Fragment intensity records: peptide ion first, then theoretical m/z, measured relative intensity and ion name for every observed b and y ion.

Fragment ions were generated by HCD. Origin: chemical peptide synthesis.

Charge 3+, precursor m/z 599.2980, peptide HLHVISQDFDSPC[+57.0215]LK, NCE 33
Peak: 147.113 / 7046 "y(1)+";
Peak: 244.142 / 1173 "b(4)++";
Peak: 251.150 / 3242 "b(2)+";
Peak: 260.197 / 1744 "y(2)+";
Peak: 300.684 / 2389 "b(5)++";
Peak: 344.200 / 2856 "b(6)++";
Peak: 388.209 / 4993 "b(3)+";
Peak: 408.230 / 1058 "b(7)++";
Peak: 420.228 / 1793 "y(3)+";
Peak: 465.743 / 6670 "b(8)++";
Peak: 487.278 / 10000 "b(4)+";
Peak: 517.280 / 8706 "y(4)+";
Peak: 539.277 / 1131 "b(9)++";
Peak: 596.791 / 1230 "b(10)++";
Peak: 600.362 / 5742 "b(5)+";
Peak: 604.312 / 8813 "y(5)+";
Peak: 704.842 / 1530 "y(12)++";
Peak: 719.339 / 8999 "y(6)+";
Peak: 866.408 / 5112 "y(7)+";
Peak: 930.479 / 2615 "b(8)+";
Peak: 981.435 / 5649 "y(8)+";
Peak: 1196.525 / 1975 "y(10)+"

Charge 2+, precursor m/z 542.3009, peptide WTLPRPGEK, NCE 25
Peak: 147.113 / 934 "y(1)+";
Peak: 288.134 / 3489 "b(2)+";
Peak: 342.195 / 133 "y(6)++";
Peak: 398.737 / 2159 "y(7)++";
Peak: 401.218 / 249 "b(3)+";
Peak: 430.230 / 1038 "y(4)+";
Peak: 449.261 / 259 "y(8)++";
Peak: 469.248 / 144 "b(8)++";
Peak: 654.372 / 664 "b(5)+";
Peak: 683.383 / 10000 "y(6)+";
Peak: 796.468 / 5518 "y(7)+";
Peak: 897.515 / 3098 "y(8)+";
Peak: 937.489 / 915 "b(8)+"

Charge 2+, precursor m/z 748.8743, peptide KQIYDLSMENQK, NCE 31
Peak: 147.113 / 1688 "y(1)+";
Peak: 257.161 / 3276 "b(2)+";
Peak: 275.171 / 1119 "y(2)+";
Peak: 370.245 / 4358 "b(3)+";
Peak: 389.214 / 4036 "y(3)+";
Peak: 518.257 / 2031 "y(4)+";
Peak: 533.308 / 1306 "b(4)+";
Peak: 648.335 / 2244 "b(5)+";
Peak: 649.297 / 2678 "y(5)+";
Peak: 675.822 / 1947 "b(11)++";
Peak: 684.827 / 273 "y(11)++";
Peak: 736.329 / 5132 "y(6)+";
Peak: 761.419 / 1436 "b(6)+";
Peak: 848.451 / 1047 "b(7)+";
Peak: 849.413 / 4766 "y(7)+";
Peak: 964.440 / 4783 "y(8)+";
Peak: 979.492 / 1003 "b(8)+";
Peak: 1108.534 / 1624 "b(9)+";
Peak: 1127.504 / 9663 "y(9)+";
Peak: 1222.577 / 1469 "b(10)+";
Peak: 1240.588 / 10000 "y(10)+";
Peak: 1350.636 / 667 "b(11)+";
Peak: 1368.646 / 2216 "y(11)+"